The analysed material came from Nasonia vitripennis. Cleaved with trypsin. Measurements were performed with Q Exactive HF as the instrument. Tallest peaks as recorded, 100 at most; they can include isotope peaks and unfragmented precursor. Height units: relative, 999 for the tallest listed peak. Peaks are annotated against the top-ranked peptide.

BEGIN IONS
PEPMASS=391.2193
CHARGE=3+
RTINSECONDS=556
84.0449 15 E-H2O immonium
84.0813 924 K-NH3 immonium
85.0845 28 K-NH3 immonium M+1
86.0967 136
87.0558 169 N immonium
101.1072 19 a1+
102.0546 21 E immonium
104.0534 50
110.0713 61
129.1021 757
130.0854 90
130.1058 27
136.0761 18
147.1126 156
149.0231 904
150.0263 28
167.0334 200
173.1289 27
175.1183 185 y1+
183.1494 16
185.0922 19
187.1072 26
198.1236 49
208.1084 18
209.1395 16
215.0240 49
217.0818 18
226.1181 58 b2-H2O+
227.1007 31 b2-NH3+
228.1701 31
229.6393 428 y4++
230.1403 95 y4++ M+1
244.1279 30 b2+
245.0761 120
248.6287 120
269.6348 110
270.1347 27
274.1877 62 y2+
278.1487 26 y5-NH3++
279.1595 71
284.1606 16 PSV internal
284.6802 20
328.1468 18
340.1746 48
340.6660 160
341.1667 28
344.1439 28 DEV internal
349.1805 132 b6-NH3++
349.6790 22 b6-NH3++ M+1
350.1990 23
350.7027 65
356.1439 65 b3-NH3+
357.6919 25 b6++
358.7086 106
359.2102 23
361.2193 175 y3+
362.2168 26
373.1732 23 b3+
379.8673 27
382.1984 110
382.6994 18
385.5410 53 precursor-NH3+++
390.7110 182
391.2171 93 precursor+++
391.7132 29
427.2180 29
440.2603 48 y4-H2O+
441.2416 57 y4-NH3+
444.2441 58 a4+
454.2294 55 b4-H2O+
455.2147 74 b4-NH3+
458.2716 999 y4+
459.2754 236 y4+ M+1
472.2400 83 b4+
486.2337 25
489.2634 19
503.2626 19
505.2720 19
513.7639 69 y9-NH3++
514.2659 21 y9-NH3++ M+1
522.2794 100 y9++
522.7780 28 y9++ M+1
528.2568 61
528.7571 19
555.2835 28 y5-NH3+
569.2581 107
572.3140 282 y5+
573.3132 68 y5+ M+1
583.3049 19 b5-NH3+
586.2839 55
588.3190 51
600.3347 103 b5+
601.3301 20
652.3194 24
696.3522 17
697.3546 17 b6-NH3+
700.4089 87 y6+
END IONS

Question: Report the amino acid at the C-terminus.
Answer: The residue is arginine (R).

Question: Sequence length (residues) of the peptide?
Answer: It contains 10 residues.

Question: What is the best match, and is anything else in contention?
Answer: KDEVKNPSVR
Match probability: 0.99
Competing matches: n/a

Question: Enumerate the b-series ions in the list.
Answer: b2, b3, b4, b5 and b6.